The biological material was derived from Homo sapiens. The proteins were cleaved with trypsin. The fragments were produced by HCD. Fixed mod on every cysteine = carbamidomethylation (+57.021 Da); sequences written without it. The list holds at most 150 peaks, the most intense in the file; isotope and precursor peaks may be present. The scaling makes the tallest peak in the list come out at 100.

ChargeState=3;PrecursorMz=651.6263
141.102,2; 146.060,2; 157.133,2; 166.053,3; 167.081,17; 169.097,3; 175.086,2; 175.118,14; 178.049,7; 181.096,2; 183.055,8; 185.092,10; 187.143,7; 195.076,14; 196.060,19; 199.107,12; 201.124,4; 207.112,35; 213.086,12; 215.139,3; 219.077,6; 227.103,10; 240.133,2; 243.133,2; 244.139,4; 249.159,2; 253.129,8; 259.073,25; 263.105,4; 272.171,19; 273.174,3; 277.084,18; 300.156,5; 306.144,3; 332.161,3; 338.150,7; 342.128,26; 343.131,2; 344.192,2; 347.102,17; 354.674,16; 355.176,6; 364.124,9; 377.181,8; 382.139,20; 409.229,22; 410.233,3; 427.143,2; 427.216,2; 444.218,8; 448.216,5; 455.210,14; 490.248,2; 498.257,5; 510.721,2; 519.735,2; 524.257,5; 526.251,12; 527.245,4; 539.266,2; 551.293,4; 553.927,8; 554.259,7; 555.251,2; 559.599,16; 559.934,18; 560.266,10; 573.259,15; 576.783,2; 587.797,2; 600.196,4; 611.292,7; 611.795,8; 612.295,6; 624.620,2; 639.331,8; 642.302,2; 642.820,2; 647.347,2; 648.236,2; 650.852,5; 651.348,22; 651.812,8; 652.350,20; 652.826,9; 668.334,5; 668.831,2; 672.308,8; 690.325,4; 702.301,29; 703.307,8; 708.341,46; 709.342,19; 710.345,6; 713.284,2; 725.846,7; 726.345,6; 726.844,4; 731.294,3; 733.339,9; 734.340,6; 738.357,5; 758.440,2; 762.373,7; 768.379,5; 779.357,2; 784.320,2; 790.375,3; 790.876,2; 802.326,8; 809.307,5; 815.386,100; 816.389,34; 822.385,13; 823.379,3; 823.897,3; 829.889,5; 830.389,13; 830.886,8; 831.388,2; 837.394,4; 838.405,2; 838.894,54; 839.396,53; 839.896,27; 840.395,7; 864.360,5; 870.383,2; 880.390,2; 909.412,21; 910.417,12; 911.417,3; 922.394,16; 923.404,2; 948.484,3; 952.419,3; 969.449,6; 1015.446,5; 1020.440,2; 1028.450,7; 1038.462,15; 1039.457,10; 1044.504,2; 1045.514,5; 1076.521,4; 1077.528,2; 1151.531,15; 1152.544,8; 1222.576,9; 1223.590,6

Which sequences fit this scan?
1. EM[Oxidation]PEDLALESNPSDHPR [99%]

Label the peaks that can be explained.
175.118 is y1; 272.171 is y2; 409.229 is y3; 524.257 is y4; 611.292 is y5; 306.144 is y5^2+; 708.341 is y6; 354.674 is y6^2+; 822.385 is y7; 909.412 is y8; 455.210 is y8^2+; 1038.462 is y9; 519.735 is y9^2+; 1151.531 is y10; 1222.576 is y11; 611.795 is y11^2+; 668.334 is y12^2+; 725.846 is y13^2+; 790.375 is y14^2+; 527.245 is y14^3+; 838.894 is y15^2+; 559.599 is y15^3+; 277.084 is b2; 731.294 is b6; 802.326 is b7; 690.325 is y6-H2O; 1020.440 is y9-H2O; 510.721 is y9-H2O^2+; 829.889 is y15-H2O^2+; 830.389 is y15-NH3^2+; 213.086 is b2-CH4SO; 259.073 is b2-H2O; 600.196 is b5-H2O; 713.284 is b6-H2O; 784.320 is b7-H2O; 300.156 is internal DLA; 342.128 is internal PED; 526.251 is internal PEDLA; 639.331 is internal PEDLAL; 273.174 is y2 isotope; 343.131 is internal PED isotope; 355.176 is y6^2+ isotope; 410.233 is y3 isotope; 559.934 is y15^3+ isotope; 560.266 is y15^3+ 2nd isotope; 612.295 is y11^2+ isotope; 668.831 is y12^2+ isotope; 709.342 is y6 isotope; 710.345 is y6 2nd isotope; 726.345 is y13^2+ isotope; 726.844 is y13^2+ 2nd isotope; 790.876 is y14^2+ isotope; 830.886 is y15-NH3^2+ isotope; 831.388 is y15-NH3^2+ 2nd isotope; 839.396 is y15^2+ isotope; 839.896 is y15^2+ 2nd isotope; 840.395 is y15^2+ 3rd isotope; 910.417 is y8 isotope; 911.417 is y8 2nd isotope; 1039.457 is y9 isotope; 1152.544 is y10 isotope